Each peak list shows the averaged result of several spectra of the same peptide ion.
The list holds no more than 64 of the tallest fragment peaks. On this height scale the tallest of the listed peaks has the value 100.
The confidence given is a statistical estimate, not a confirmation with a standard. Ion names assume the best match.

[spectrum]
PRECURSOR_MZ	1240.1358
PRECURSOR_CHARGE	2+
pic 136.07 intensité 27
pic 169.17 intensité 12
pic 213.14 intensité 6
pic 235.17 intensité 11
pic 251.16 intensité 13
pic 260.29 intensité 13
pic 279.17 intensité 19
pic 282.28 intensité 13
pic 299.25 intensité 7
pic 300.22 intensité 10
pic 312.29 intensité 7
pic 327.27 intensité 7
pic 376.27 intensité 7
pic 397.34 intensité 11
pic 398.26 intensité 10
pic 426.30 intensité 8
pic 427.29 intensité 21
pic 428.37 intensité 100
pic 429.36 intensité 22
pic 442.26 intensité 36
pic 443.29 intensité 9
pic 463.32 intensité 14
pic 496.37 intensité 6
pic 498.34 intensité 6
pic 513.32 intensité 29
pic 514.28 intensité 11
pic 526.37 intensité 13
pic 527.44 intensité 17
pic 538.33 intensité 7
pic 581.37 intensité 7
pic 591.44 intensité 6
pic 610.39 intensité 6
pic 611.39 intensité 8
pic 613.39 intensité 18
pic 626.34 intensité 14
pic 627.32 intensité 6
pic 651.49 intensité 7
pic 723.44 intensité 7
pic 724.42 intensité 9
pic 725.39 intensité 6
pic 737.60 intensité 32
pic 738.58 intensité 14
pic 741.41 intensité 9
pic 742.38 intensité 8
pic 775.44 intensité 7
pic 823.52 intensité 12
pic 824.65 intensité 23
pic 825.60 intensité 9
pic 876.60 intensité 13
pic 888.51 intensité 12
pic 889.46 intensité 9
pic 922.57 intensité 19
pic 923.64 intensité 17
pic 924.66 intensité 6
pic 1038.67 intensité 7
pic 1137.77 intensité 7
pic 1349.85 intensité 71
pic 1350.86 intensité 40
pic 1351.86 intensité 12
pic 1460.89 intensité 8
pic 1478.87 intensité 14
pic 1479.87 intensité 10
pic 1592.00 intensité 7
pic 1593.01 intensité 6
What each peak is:
  260.29 y2 +LK
  428.37 y4 +PA
  527.44 y5 +V
  737.60 y7 +PI
  824.65 y8 +S
  923.64 y9 +V
  1038.67 y10 +D
  1137.77 y11 +V
  1349.85 y13 +PD
  1478.87 y14 +E
  1592.00 y15 +L
  279.17 b2 +DY
  442.26 b3 +Y
  513.32 b4 +A
  626.34 b5 +L
  741.41 b6 +D
  888.51 b7 +F
  1460.89 y14-H2O
  723.44 b6-H2O
  251.16 a2
  136.07 Imm-Y
  429.36 y4 isotope
  443.29 b3 isotope
  514.28 b4 isotope
  627.32 b5 isotope
  738.58 y7 isotope
  825.60 y8 isotope
  889.46 b7 isotope
  924.66 y9 isotope
  1350.86 y13 isotope
  1479.87 y14 isotope
  1593.01 y15 isotope
Top hit: DYYALDFLEPDVDVSPIVPALK
Est. probability: 99%
Modified residues: none
Matched intensity: 67%
Bond coverage: 16 of 21

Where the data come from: Material from Zea mays was analysed. Fragmentation | HCD. Fragments were measured at unit resolution, so match them within 0.5 m/z.